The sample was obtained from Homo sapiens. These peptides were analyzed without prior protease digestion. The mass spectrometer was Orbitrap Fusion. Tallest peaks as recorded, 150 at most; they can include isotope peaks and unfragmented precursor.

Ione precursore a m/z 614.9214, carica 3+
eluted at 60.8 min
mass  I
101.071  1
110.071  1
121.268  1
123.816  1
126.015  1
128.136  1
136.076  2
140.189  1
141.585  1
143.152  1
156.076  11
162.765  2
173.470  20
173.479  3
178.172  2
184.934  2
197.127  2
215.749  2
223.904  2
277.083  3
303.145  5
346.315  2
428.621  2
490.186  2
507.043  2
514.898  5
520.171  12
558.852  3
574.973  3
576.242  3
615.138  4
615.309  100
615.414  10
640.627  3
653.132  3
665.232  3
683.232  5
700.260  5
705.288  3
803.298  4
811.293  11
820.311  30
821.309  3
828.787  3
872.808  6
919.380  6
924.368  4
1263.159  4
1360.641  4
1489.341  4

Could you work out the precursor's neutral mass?
Neutral mass = 3 × (m/z − 1.00728) = 1841.742 Da.

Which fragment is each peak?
{"101.071": "imm. Q", "110.071": "imm. H", "136.076": "imm. Y", "156.076": "y1", "277.083": "b2", "303.145": "y2", "520.171": "b4", "576.242": "y5", "665.232": "b5-18", "683.232": "b5", "705.288": "y6", "811.293": "b6", "820.311": "y7", "821.309": "y7 iso1", "919.380": "y8", "924.368": "b7"}

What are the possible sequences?
- M(+15.99)EQDYQLVDESDAFH: 99%